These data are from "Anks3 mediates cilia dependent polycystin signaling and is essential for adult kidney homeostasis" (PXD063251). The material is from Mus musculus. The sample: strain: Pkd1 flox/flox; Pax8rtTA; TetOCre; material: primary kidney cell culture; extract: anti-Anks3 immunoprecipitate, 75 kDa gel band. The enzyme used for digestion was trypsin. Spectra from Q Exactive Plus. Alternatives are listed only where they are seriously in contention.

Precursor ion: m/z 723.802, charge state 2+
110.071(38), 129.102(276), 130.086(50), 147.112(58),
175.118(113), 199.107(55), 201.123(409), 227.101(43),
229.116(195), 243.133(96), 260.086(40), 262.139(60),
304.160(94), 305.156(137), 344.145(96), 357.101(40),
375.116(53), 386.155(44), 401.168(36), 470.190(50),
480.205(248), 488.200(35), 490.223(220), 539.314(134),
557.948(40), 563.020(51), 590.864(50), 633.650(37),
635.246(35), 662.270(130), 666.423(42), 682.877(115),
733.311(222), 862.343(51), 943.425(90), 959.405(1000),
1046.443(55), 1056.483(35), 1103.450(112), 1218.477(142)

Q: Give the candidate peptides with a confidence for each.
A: DLDGSPEAGDGEER - 0.99

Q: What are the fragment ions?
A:
mz,ion
959.405,y9
201.123,a2
480.205,y9++
733.311,y7
490.223,y4
229.116,b2
1218.477,y12
662.270,y6
175.118,y1
1103.450,y11
344.145,b3
304.160,y2
1046.443,y10
199.107,int PE-CO
862.343,y8
470.190,b5-H2O
227.101,int PE
260.086,int DGS
401.168,b4
488.200,b5

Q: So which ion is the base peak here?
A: m/z 959.405 is y9: the last 9 residues (PEAGDGEER), charge 1+.

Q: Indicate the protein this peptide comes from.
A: Box C/D snoRNA protein 1 (Znhit6, Q3UFB2), residues 35 to 48.

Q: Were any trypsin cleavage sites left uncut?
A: Zero missed sites.